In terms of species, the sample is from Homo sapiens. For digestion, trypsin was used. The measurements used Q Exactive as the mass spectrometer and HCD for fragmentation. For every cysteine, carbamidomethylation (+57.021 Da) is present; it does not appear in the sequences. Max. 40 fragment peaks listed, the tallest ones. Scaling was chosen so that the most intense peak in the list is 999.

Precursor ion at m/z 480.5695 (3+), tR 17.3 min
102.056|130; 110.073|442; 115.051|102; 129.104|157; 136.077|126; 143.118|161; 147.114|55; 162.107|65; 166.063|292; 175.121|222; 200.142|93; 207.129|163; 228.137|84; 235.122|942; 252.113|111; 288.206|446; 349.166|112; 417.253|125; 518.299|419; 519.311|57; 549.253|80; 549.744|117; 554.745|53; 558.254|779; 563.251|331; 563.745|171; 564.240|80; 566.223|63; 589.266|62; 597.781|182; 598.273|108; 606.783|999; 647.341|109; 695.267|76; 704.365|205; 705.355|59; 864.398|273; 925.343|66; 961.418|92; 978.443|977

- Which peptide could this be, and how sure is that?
  GGIPHNCGETELR
Match probability: 99%

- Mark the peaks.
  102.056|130 immonium E; 110.073|442 immonium H; 115.051|102 b2; 129.104|157 ?; 136.077|126 ?; 143.118|161 ?; 147.114|55 ?; 162.107|65 ?; 166.063|292 ?; 175.121|222 y1; 200.142|93 a3; 207.129|163 ?; 228.137|84 b3; 235.122|942 int(PH); 252.113|111 int(HN); 288.206|446 y2; 349.166|112 int(PHN); 417.253|125 y3; 518.299|419 y4; 519.311|57 ?; 549.253|80 y9-H2O^2+; 549.744|117 y9-NH3^2+; 554.745|53 ?; 558.254|779 y9^2+; 563.251|331 ?; 563.745|171 ?; 564.240|80 ?; 566.223|63 int(PHNCG); 589.266|62 ?; 597.781|182 y10-H2O^2+; 598.273|108 y10-NH3^2+; 606.783|999 y10^2+; 647.341|109 y5; 695.267|76 int(PHNCGE); 704.365|205 y6; 705.355|59 ?; 864.398|273 y7; 925.343|66 ?; 961.418|92 y8-NH3; 978.443|977 y8

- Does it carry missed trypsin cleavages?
  None present.

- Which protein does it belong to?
  DAZ-associated protein 1 (DAZAP1, Q96EP5), residues 118 to 130.